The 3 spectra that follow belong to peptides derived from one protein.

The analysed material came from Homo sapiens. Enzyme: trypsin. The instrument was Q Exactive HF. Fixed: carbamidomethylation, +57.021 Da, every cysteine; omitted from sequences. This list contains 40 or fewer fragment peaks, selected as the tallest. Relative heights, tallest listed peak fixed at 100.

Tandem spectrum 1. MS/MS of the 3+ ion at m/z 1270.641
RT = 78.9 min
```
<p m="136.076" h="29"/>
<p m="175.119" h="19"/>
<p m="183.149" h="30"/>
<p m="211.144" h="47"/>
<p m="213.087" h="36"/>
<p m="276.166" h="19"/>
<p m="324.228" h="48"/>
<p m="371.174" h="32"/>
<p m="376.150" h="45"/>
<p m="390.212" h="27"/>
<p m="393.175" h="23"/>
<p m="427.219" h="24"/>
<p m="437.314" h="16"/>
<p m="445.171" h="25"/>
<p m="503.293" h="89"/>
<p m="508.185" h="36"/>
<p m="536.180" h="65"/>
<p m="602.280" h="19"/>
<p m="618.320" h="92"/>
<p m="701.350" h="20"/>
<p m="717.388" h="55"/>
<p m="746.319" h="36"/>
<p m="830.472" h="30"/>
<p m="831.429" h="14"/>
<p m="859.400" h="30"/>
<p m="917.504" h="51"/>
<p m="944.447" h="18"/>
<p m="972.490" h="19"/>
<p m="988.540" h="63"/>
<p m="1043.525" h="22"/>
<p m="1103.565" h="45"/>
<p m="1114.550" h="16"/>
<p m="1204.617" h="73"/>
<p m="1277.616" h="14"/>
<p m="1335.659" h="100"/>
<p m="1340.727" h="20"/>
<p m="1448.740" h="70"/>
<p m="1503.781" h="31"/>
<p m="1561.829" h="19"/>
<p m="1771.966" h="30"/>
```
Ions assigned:
175.119: y1 +R
276.166: y2 +T
390.212: y3 +N
503.293: y4 +L
618.320: y5 +D
717.388: y6 +V
830.472: y7 +L
917.504: y8 +S
988.540: y9 +A
1103.565: y10 +D
1204.617: y11 +T
1335.659: y12 +M
1448.740: y13 +I
1561.829: y14 +L
1771.966: y16 +PL
324.228: b3 +LLP
1340.727: b12
1503.781: b13 +Y
183.149: LP-CO internal
211.144: LP internal
213.087: PD internal
371.174: CPL internal
376.150: YPD internal
427.219: PTLD internal
437.314: PLLI internal
536.180: PDYC internal
746.319: PDYCPL internal
136.076: immonium Y
Leading candidate: LLPTLDQNFQVAYPDYCPLLIMTDASLVDLNTR
How sure: high, 98%

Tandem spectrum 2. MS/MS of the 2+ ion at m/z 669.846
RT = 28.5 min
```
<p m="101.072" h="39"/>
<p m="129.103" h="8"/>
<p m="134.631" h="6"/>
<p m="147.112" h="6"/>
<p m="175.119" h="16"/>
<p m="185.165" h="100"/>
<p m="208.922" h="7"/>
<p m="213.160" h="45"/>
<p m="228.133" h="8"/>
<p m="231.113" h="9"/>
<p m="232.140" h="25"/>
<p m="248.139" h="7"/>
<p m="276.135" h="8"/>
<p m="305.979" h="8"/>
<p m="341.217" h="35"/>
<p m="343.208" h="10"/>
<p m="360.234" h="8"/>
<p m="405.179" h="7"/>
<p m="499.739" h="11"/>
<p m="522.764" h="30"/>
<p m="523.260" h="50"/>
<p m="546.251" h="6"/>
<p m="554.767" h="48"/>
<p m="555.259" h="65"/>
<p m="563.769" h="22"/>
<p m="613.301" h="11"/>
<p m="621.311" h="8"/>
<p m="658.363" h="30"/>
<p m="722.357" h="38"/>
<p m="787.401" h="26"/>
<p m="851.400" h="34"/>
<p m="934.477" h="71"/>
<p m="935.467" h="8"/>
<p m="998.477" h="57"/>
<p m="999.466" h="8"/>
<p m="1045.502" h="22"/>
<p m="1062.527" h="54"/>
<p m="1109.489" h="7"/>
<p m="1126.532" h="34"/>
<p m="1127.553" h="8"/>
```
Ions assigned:
175.119: y1 +R
232.140: y2 +G
360.234: y3 +K
621.311: y5 +NM[Oxidation]
722.357: y6 +T
851.400: y7 +E
998.477: y8 +F
499.739: y8^2+
1126.532: y9 +Q
563.769: y9^2+
613.301: y10^2+ +V
213.160: b2 +LV
341.217: b3 +Q
343.208: y3-NH3
658.363: y6-CH4SO
787.401: y7-CH4SO
934.477: y8-CH4SO
1062.527: y9-CH4SO
1109.489: y9-NH3
554.767: y9-H2O^2+
555.259: y9-NH3^2+
185.165: a2
228.133: VQ internal
248.139: QF-CO internal
276.135: QF internal
101.072: immonium Q
Leading candidate: LVQFETNM[Oxidation]KGR
How sure: high, 99%

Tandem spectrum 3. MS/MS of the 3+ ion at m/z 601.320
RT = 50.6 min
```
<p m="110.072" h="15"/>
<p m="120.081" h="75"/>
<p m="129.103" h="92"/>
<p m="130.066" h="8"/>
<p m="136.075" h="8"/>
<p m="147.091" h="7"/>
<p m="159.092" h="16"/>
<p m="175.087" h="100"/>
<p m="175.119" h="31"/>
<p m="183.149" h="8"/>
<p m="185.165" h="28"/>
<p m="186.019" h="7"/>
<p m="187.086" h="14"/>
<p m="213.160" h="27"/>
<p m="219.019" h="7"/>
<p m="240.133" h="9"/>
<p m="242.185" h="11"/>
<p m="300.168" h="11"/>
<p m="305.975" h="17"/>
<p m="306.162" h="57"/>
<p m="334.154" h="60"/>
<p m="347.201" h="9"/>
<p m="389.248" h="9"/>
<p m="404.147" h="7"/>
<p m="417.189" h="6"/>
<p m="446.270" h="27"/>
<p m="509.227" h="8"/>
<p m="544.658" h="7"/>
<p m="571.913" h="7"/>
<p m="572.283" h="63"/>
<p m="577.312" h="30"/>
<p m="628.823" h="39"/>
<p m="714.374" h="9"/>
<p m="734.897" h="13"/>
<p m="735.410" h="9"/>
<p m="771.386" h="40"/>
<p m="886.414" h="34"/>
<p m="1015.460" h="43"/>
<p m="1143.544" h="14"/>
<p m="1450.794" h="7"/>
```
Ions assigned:
175.119: y1 +R
347.201: y3 +TA
446.270: y4 +V
577.312: y5 +M
714.374: y6 +H
771.386: y7 +G
886.414: y8 +D
1015.460: y9 +E
1143.544: y10 +K
572.283: y10^2+
628.823: y11^2+ +I
734.897: y13^2+ +LV
334.154: b2 +FW
1450.794: y13-H2O
306.162: a2
185.165: LV-CO internal
213.160: LV internal
242.185: IK internal
300.168: WL internal
110.072: immonium H
120.081: immonium F
159.092: immonium W
Leading candidate: FWLVIKEDGHMVTAR
How sure: high, 99%

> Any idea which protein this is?
Mitochondrial amidoxime reducing component 2 (MTARC2, Q969Z3).

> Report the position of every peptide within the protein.
FWLVIKEDGHMVTAR (92-106), LVQFETNMKGR (179-189), LLPTLDQNFQVAYPDYCPLLIMTDASLVDLNTR (194-226).

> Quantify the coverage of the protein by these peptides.
Covered: 59 of 335 residues = 18%.